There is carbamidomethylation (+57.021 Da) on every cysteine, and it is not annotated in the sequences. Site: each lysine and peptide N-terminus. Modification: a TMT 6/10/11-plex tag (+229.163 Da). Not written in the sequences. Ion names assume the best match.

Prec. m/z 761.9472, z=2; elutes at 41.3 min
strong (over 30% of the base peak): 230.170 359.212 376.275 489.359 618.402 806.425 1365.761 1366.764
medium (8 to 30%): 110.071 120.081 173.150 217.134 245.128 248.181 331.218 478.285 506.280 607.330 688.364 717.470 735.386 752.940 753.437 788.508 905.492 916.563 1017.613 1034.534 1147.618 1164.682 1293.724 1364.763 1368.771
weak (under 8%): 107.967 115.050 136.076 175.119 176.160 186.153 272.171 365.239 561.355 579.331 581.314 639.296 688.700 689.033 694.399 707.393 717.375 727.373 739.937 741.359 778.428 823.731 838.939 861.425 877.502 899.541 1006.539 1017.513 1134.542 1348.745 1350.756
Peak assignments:
y1 376.275
y2 489.359
y3 618.402
y4 717.470
y5 788.508
y6 916.563
y7 1017.613
y8 1164.682
b1 359.212
b2 506.280
b3 607.330
b4 735.386
b5 806.425
b6 905.492
b7 1034.534
b8 1147.618
y6-NH3 899.541
b4-H2O 717.375
b7-NH3 1017.513
a1 331.218
a2 478.285
a3 579.331
a4 707.393
a5 778.428
a6 877.502
a7 1006.539
precursor-H2O 2+ 752.940
precursor-NH3 2+ 753.437
imm F 120.081
tag ion 230.170
Sequence: EFTQAVELK, 99%
Modifications: only the fixed ones
Theoretical neutral mass: 1521.8808 Da
Matched intensity: 68%
Observed mass: 1521.880 Da
Order not shown by the fragments: none

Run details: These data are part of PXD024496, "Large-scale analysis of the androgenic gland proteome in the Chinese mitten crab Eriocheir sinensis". This one is from Eriocheir sinensis. Protease: trypsin. Setup: Q Exactive HF, HCD.